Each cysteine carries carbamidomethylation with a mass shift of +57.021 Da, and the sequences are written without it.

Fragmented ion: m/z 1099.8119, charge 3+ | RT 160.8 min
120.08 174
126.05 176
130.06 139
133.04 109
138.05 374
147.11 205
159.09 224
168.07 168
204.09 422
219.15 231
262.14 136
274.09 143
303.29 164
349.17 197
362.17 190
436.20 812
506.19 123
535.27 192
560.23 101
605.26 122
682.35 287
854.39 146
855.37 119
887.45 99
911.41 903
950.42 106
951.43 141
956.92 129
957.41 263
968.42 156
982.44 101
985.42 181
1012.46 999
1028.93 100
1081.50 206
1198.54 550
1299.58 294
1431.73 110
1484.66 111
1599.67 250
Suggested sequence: VFDAGDYSLLCSGPSEN[+0.9840]GQTWTGGDFVSSDK (confidence 95%)
Chemical formula: C142H205N35O54S
Explained intensity: 74%
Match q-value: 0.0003
Protein: WD repeat-containing protein 7 (WDR7, Q9Y4E6)
Location: 240-270
Species: Homo sapiens
Assignments: 120.08 F immonium, 133.04 C(cam) immonium, 147.11 y1, 159.09 W immonium, 219.15 a2, 262.14 y2, 349.17 y3, 362.17 b3, 436.20 y4, 535.27 y5, 605.26 b6, 682.35 y6, 854.39 y8, 855.37 b8, 911.41 y9, 950.42 b9-H2O, 956.92 y18²⁺, 968.42 b9, 985.42 y19²⁺, 1012.46 y10, 1028.93 y20²⁺, 1081.50 b10, 1198.54 y11, 1299.58 y12, 1484.66 y14, 1599.67 y15

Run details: Sample species: Homo sapiens. Sample conditions: material: brain tissue; clinical group: idiopathic Parkinson's disease. Cleavage enzyme: trypsin. For these measurements the instrument was Q Exactive HF and fragmentation was done by HCD.